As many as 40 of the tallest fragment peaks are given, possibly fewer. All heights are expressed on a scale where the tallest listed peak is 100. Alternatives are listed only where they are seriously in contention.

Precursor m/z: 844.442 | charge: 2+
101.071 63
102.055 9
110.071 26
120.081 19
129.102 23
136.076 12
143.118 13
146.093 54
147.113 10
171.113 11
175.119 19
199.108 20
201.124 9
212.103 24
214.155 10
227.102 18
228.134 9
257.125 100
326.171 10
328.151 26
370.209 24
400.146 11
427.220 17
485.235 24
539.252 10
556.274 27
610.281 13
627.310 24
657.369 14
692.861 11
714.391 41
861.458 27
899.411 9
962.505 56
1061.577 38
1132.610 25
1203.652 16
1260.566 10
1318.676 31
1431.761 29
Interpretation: [Carbamidomethyl]-AQLDAAVTFGPSQVAR, 65%; else none of these, 35%
Neutral mass: 1686.869 Da
Annotated peaks:
257.13,b2
101.07,a1
962.51,y9
714.39,y7
1061.58,y10
1318.68,y13
1431.76,y14
861.46,y8
556.27,b5
1132.61,y11
485.24,b4
627.31,b6
370.21,b3
120.08,imm F
175.12,y1
1203.65,y12
657.37,y6
143.12,int. AV-CO
610.28,b6-NH3
171.11,int. AV
539.25,b5-NH3
201.12,int. VT
228.13,int. QV

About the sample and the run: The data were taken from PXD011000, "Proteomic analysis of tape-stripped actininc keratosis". The sample under study is from Homo sapiens. Recorded for this sample: material: skin stratum corneum (tape strip); clinical group: actinic keratosis lesion. Enzyme used for proteolysis: trypsin. Acquisition: HCD on Q Exactive.